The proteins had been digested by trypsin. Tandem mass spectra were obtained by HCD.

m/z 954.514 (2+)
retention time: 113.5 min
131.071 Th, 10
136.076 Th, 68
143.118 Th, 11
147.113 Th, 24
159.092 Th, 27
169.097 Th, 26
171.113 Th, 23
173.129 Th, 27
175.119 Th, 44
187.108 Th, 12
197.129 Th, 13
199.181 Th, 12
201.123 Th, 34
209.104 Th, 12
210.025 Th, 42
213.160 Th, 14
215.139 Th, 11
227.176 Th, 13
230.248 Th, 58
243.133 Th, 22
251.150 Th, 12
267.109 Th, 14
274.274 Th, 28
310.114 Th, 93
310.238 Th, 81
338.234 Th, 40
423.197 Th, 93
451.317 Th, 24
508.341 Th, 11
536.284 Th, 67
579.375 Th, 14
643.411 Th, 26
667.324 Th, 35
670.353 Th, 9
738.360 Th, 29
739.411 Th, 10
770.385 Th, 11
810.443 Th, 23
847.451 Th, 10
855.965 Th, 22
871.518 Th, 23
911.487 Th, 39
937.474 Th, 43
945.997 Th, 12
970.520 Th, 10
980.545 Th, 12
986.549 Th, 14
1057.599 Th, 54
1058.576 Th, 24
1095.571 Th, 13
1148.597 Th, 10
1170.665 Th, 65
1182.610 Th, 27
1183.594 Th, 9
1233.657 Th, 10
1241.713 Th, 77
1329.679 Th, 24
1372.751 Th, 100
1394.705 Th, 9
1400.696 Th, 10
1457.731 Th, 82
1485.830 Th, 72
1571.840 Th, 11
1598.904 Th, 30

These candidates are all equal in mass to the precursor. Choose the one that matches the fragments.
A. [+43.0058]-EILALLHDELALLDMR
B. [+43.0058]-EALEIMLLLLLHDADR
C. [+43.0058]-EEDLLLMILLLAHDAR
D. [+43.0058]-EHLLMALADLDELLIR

Choice D, [+43.0058]-EHLLMALADLDELLIR. b and y ions matched to peaks: 1 for A, 1 for B, 1 for C and 15 for D.

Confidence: 99%
Marked peaks: y1 at 175.119, internal LL-CO at 199.181, internal EL-CO at 215.139, internal LL at 227.176, internal EL at 243.133, internal HL at 251.150, b2 at 310.114, b3 at 423.197, b4 at 536.284, y5 at 643.411, b5 at 667.324, b6 at 738.360, y7 at 871.518, p-NH3++ at 945.997, y8 at 986.549, y9 at 1057.599, y10 at 1170.665, y11 at 1241.713, y12 at 1372.751, y13 at 1485.830, y14 at 1598.904